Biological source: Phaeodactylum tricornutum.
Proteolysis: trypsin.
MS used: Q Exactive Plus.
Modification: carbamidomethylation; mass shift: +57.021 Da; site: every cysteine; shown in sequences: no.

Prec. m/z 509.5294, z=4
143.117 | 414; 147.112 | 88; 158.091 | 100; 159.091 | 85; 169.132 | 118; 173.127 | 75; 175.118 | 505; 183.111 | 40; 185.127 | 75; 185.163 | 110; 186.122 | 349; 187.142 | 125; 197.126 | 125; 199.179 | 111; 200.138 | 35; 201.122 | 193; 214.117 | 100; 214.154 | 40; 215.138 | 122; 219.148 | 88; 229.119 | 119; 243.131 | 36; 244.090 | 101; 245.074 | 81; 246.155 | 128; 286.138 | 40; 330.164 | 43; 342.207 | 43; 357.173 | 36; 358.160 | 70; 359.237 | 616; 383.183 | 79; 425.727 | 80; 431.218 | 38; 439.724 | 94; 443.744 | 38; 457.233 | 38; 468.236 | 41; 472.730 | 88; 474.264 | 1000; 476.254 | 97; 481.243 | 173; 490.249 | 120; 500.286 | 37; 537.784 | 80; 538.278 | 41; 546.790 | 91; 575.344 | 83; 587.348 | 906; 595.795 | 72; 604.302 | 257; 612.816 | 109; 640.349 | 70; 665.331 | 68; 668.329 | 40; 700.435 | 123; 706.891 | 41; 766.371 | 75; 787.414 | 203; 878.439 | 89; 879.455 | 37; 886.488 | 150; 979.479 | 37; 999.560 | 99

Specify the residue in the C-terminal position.
Arginine, R.

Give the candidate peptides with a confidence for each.
1. NVKHDGNLTLDQIIDIAR	firm, 99%

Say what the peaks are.
y1+ +R (175.118), y2+ +A (246.155), y3+ +I (359.237), y4+ +D (474.264), y5+ +I (587.348), y6+ +I (700.435), b2+ +NV (214.117), b3+ +K (342.207), b7++ (383.183), b8+ +L (878.439), b8++ (439.724), b9++ +T (490.249), b10++ +L (546.790), b11++ +D (604.302), b12++ +Q (668.329), y1-NH3+ (158.091), y4-NH3+ (457.233), b9-H2O++ (481.243), b10-H2O++ (537.784), b10-NH3++ (538.278), b11-NH3++ (595.795), a2+ (186.122), internal IA (185.127), internal LT-CO (187.142), internal LT-H2O (197.126), internal LD-CO (201.122), internal LT (215.138), internal LD (229.119), internal DQ (244.090), internal TLD (330.164), internal LDQ (357.173)